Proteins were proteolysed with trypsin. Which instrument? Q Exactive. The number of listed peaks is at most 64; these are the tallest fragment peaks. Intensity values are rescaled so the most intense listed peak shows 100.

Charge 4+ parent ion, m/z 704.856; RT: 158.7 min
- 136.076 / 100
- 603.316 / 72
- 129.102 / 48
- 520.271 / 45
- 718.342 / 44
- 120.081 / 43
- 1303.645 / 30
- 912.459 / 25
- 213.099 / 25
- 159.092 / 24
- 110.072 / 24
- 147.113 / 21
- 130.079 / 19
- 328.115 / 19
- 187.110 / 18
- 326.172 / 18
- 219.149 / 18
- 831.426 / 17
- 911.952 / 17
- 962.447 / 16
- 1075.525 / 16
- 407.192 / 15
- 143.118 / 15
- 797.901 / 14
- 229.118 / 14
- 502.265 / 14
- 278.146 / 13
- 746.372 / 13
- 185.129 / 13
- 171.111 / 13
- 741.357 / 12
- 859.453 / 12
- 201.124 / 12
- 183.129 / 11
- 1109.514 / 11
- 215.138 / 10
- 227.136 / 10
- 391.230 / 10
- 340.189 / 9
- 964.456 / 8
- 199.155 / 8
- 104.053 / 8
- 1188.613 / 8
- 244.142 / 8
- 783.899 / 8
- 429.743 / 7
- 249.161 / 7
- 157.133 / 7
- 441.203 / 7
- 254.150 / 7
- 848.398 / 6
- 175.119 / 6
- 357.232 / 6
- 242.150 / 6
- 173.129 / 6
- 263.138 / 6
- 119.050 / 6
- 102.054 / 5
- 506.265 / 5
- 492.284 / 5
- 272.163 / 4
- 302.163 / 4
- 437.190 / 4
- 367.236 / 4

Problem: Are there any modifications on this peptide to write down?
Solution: No, nothing to report.

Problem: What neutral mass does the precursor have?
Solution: A neutral mass of 2815.395 Da follows from (m/z − 1.00728) × 4.

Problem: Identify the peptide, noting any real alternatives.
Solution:
#1 YDKIPEIWQGHNILDYIDPDIMK, probability 99%

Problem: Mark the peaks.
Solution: E immonium = 102.054; M immonium = 104.053; H immonium = 110.072; y1-H2O+ = 129.102; Y immonium = 136.076; y1+ = 147.113; W immonium = 159.092; int(LD-CO) = 201.124; int(LD) = 229.118; y5++ = 302.163; int(IDP) = 326.172; int(DPD) = 328.115; y3+ = 391.230; b3+ = 407.192; int(QGHN) = 437.190; a4+ = 492.284; b4-H2O+ = 502.265; y4+ = 506.265; b4+ = 520.271; y5+ = 603.316; y6+ = 718.342; b12++ = 741.357; b6+ = 746.372; b13++ = 797.901; y7+ = 831.426; b7+ = 859.453; b15++ = 911.952; b15++ iso1 = 912.459; y9+ = 1109.514

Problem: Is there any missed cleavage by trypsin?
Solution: 1 left uncut: after K3.